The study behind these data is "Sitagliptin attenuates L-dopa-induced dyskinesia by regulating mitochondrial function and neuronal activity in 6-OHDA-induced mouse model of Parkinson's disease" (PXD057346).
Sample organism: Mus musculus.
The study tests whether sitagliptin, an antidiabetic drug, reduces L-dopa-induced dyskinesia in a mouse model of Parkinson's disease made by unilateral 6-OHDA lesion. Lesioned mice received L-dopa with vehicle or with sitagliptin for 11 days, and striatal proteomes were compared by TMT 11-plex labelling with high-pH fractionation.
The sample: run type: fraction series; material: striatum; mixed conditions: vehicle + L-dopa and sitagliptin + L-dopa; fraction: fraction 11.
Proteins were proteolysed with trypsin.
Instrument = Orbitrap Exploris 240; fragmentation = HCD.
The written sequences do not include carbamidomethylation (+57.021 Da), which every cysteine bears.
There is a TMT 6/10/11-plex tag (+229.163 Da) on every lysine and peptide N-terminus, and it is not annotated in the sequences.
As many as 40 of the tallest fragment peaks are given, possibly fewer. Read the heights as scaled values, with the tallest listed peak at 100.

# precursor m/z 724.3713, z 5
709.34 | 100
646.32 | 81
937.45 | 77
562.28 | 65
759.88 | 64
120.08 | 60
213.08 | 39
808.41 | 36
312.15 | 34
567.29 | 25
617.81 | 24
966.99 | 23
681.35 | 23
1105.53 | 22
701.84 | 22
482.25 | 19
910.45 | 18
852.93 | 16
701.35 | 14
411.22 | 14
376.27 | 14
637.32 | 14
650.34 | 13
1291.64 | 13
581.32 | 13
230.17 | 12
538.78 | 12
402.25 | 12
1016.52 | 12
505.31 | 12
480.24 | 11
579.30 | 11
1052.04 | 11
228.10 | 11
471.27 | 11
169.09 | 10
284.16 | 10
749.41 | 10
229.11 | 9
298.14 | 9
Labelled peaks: y7^2 538.78, y8^2 567.29, y9^2 617.81, y10 1291.64, y10^2 646.32, y12^2 759.88, y14^2 852.93, y15^2 910.45, y16^2 966.99, y17^2 1016.52, y18^2 1052.04, b2 402.25, b3 562.28, b4 709.34, b5 808.41, b6 937.45, b8 1105.53, y10-18^2 637.32, y11-18^2 701.35, y11-17^2 701.84, a4 681.35, PA internal 169.09, PD internal 213.08, VE internal 229.11, EPA internal 298.14, PDV internal 312.15, PDVV internal 411.22, PAPDV internal 480.24, PDVVA internal 482.25, PAPDVV internal 579.30, PDVVAV internal 581.32, imm F 120.08, whole tag 230.17
Ranked matches:
1. TACFVEPAPDVVAVLDSVVQGTGPACESKR [firm]
Modified residues: only the fixed ones
Chemical formula: C151[13C]8H259N39[15N]2O50S2
Precursor mass error: -12.0 ppm
Explained intensity: 92%
Source protein: Plexin-D1 (Plxnd1, Q3UH93)
Protein positions: 407-436
Organism: Mus musculus
Precursor neutral mass: 3616.820 Da
Order not fixed by the main ion series: T1-A2, P7-A8, P9-V12, S17-V18, V19-Q20, P24-R30